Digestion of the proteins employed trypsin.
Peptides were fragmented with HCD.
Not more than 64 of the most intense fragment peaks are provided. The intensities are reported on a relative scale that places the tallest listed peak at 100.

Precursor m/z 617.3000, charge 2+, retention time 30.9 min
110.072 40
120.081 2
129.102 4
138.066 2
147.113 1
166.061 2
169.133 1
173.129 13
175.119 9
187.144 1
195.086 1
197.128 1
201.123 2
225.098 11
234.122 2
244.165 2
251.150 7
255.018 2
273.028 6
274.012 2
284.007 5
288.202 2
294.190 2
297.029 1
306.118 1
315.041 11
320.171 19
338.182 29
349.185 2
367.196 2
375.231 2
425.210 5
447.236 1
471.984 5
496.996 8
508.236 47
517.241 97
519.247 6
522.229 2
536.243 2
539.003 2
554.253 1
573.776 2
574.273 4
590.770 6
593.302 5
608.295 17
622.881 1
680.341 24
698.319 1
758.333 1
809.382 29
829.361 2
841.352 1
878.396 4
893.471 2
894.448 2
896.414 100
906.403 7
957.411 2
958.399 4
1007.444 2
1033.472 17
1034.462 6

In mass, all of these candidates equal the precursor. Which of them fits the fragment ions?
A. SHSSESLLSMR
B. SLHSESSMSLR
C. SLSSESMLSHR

SLHSESSMSLR, listed as B.

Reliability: firm
Ion assignments:
110.072	imm H
173.129	a2
175.119	y1
201.123	b2
225.098	HS internal
251.150	LH internal
288.202	y2
320.171	b3-H2O
338.182	b3
375.231	y3
425.210	b4
508.236	y9-H2O^2+
517.241	y9^2+
536.243	b5-H2O
554.253	b5
573.776	y10^2+
593.302	y5
608.295	parent-H2O^2+
680.341	y6
809.382	y7
841.352	b8-H2O
878.396	y8-H2O
896.414	y8
1033.472	y9